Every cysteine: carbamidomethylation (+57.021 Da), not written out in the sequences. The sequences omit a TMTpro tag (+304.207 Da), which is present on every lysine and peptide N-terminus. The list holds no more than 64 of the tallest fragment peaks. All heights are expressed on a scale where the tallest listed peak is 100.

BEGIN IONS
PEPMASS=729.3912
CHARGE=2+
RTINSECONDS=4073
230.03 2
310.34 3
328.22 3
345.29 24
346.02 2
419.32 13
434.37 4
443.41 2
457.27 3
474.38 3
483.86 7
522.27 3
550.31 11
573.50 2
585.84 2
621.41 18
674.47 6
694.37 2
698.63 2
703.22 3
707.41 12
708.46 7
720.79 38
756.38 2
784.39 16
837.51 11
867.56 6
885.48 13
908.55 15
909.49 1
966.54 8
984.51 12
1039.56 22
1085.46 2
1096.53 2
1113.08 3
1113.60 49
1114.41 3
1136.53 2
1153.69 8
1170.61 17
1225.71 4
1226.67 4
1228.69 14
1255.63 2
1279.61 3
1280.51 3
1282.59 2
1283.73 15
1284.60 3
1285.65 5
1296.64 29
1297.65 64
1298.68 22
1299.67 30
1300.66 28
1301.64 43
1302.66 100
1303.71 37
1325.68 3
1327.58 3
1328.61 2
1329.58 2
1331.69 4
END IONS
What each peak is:
345.29 y3
474.38 y4
573.50 y5
674.47 y6
837.51 y7
908.55 y8
1039.56 y9
419.32 b1
550.31 b2
621.41 b3
784.39 b4
885.48 b5
984.51 b6
1113.60 b7
1170.61 b8
1283.73 b9
328.22 y3-NH3
457.27 y4-NH3
867.56 b5-H2O
966.54 b6-H2O
1096.53 b7-NH3
1153.69 b8-NH3
522.27 a2
720.79 precursor-H2O²⁺
909.49 y8+i
1114.41 b7+i
1284.60 b9+i
First choice: NMAYTVEGIR
Certainty: confident
PTMs: only the fixed ones | Calculated mass: 1456.7669 Da | Matched intensity: 41% | Backbone bonds with an ion: 9 of 9 | From protein: Cytochrome b-c1 complex subunit 2, mitochondrial (Uqcrc2, Q9DB77) | Protein positions: 118-127 | Cleavage: one end was not made by the enzyme | Residues the ladder does not order: none

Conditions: The biological material was derived from Mus musculus. Sample conditions: material: retina; mixed conditions: nine mouse strains at 4, 12 and 18 months, both sexes, plus pooled carrier channel. The peptides result from digestion with trypsin. Spectra were acquired by CID fragmentation; the instrument was Orbitrap Eclipse. Fragment tolerance: 0.5 m/z.